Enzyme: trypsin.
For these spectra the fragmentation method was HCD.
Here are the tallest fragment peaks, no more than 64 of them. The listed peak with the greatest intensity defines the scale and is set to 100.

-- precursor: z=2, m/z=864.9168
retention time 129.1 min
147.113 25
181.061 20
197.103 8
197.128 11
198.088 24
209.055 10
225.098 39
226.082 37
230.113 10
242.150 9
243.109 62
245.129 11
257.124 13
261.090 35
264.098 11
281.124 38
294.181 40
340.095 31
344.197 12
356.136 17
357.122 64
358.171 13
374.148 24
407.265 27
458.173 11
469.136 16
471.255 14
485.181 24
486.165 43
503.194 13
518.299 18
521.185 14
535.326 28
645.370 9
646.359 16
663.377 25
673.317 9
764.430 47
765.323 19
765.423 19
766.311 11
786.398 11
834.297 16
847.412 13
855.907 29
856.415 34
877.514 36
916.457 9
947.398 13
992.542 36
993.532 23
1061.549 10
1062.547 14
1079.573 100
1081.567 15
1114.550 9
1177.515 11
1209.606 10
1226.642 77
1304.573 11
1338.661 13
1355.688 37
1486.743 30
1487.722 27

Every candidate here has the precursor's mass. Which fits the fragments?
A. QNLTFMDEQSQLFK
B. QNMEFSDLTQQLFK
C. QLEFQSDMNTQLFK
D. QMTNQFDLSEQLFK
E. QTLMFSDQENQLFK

B; QNMEFSDLTQQLFK. Matches (b and y ions) = 6 for A, 14 for B, 5 for C, 4 for D and 5 for E.

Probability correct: 0.99
Ions assigned: y9 = 1079.573 | y10 = 1226.642 | b3-17 = 357.122 | b2 = 243.109 | y6 = 764.430 | b4-17 = 486.165 | y2 = 294.181 | b2-18 = 225.098 | b2-17 = 226.082 | y11 = 1355.688 | y7 = 877.514 | y8 = 992.542 | internal ME = 261.090 | precursor-18^2 iso1 = 856.415 | precursor-18^2 = 855.907 | y4 = 535.326 | y3 = 407.265 | y5 = 663.377 | y1 = 147.113 | b3 = 374.148 | b4-18 = 485.181 | y4-17 = 518.299 | b3-18 = 356.136 | y5-17 = 646.359 | internal LTQQ = 471.255 | y9-17 = 1062.547 | internal TQQ = 358.171 | internal QQ = 257.124 | b8-18 = 947.398 | b4 = 503.194 | y11-17 = 1338.661 | internal TQ = 230.113 | y10-17 = 1209.606 | internal QL = 242.150